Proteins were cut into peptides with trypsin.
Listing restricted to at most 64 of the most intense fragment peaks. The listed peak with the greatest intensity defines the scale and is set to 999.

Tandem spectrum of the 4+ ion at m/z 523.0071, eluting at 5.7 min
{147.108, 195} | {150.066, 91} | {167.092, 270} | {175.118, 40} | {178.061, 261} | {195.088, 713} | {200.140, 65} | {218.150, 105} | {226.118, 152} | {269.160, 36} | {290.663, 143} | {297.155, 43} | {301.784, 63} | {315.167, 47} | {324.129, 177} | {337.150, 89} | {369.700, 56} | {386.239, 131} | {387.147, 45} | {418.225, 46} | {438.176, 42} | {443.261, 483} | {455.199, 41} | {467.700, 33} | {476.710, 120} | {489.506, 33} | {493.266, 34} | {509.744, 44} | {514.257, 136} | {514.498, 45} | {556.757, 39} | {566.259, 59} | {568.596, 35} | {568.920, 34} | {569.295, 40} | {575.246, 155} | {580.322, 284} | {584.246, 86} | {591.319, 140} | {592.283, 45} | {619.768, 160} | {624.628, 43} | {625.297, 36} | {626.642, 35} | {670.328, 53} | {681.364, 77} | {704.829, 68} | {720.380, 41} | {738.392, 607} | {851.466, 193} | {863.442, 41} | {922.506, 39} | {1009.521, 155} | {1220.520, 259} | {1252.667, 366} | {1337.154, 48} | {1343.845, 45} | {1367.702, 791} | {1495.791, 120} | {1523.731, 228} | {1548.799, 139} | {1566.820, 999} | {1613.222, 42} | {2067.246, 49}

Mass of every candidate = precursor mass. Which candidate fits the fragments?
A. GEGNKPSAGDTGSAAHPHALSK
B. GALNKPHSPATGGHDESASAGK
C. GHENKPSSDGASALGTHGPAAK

C; GHENKPSSDGASALGTHGPAAK.

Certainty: 99%
Ions assigned: 167.092 [a2]; 195.088 [b2]; 218.150 [y2]; 226.118 [GPA internal]; 290.663 [y6^2+]; 297.155 [GPAA internal]; 324.129 [b3]; 337.150 [b10^3+]; 369.700 [y8^2+]; 386.239 [y4]; 438.176 [b4]; 443.261 [y5]; 467.700 [b9-18^2+]; 476.710 [b9^2+]; 566.259 [b5]; 568.596 [b18^3+]; 569.295 [y13^2+]; 575.246 [b12-18^2+]; 580.322 [y6]; 584.246 [b12^2+]; 619.768 [b13^2+]; 624.628 [b20^3+]; 670.328 [y15^2+]; 681.364 [y7]; 704.829 [b15^2+]; 720.380 [y8-18]; 738.392 [y8]; 851.466 [y9]; 922.506 [y10]; 1220.520 [b13-18]; 1523.731 [y17]
Likely co-fragmented peptide: AKDAHIEQLRTER, 3+, precursor 522.95. Ions: 175.118 [y1]; 200.140 [b2]; 315.167 [b3]; 1252.667 [y10]; 1367.702 [y11]; 1495.791 [y12]